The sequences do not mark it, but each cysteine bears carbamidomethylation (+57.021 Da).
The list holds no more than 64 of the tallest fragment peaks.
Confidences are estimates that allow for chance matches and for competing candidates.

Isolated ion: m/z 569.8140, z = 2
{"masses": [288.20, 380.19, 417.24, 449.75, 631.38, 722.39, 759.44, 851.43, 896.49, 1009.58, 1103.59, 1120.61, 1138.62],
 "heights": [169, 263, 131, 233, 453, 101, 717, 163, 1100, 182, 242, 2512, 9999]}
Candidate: EIHQK(hib)ELR, probability 0.90
Chemical formula: C49H83N15O16
Monoisotopic mass: 1137.6142 Da
Mass error: -0.7 ppm
Backbone bonds with an ion: 6 of 7
Measured neutral mass: 1137.613 Da
Assignments: y2 at 288.20; y3 at 417.24; y4 at 631.38; y5 at 759.44; y6 at 896.49; y7 at 1009.58; b3 at 380.19; b5 at 722.39; b6 at 851.43; precursor at 1138.62

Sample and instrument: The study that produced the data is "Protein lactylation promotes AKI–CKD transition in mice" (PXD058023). Sampled organism(s): Mus musculus. Sample conditions: material: kidney. Enzymatic digestion was performed using trypsin. Source instrument: timsTOF Pro. Charge deconvolution was applied to those fragments whose charge was readable.